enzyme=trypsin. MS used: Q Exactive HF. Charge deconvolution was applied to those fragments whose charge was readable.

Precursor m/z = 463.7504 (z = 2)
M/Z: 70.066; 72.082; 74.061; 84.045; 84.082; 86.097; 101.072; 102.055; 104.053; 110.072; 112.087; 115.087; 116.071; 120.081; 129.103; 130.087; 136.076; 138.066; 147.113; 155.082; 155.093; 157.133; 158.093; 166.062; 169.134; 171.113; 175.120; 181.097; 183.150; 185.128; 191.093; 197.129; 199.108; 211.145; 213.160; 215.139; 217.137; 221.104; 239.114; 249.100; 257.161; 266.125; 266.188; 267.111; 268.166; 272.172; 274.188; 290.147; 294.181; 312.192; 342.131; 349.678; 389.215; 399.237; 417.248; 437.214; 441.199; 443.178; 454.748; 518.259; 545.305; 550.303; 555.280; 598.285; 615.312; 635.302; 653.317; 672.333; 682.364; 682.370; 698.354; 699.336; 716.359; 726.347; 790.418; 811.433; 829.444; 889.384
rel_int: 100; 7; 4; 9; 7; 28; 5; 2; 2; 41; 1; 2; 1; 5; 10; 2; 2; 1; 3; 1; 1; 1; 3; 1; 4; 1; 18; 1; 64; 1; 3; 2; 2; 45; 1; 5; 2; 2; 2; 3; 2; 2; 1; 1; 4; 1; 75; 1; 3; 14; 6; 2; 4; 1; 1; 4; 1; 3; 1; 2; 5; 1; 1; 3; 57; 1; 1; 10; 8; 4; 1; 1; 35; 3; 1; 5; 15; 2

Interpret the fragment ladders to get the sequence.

The 2+ precursor ion, m/z 463.7504, has neutral mass 925.486 Da.

The y series is read from the C-terminus and starts from water plus a proton (19.018):
y1 175.120: +156.102 = R
y2 274.188: +99.068 = V
y3 389.215: +115.027 = D
y4 518.259: +129.044 = E
y5 615.312: +97.053 = P
y6 716.359: +101.047 = T
y7 829.444: +113.085 = L/I
Last y -> MH+ (whole peptide): 97.05 = P

b ions, from the N-terminus, starting at a proton (1.007):
b2 211.145: +210.138 = possibly L/I + P (order not shown)
b3 312.192: +101.047 = T
b ion 653.317: +341.125 = residues left unassigned
Interval from the last b ion to the full peptide (MH+ less H2O): 255.17 = possibly R + V (order not shown)

The spectrum is assigned to PLTPEDVR, calculated mass 925.487 Da. These steps cannot tell L from I.

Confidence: very strong, 99%
Fragment assignments: 70.066 is imm P | 72.082 is imm V | 74.061 is imm T | 84.045 is imm E-H2O | 86.097 is imm L/I | 102.055 is imm E | 112.087 is imm R-NH3 | 158.093 is y1-NH3 | 171.113 is int(TP-CO) | 175.120 is y1 | 181.097 is int(TP-H2O) | 183.150 is a2 | 197.129 is int(LT-H2O) | 199.108 is int(TP) | 211.145 is b2 | 215.139 is int(LT) | 257.161 is y2-NH3 | 274.188 is y2 | 294.181 is b3-H2O | 312.192 is b3 | 342.131 is int(PED) | 349.678 is y6-H2O^2 | 389.215 is y3 | 441.199 is int(PEDV) | 443.178 is int(TPED) | 454.748 is prec-H2O^2 | 518.259 is y4 | 598.285 is y5-NH3 | 615.312 is y5 | 635.302 is b6-H2O | 653.317 is b6 | 698.354 is y6-H2O | 699.336 is y6-NH3 | 716.359 is y6 | 811.433 is y7-H2O | 829.444 is y7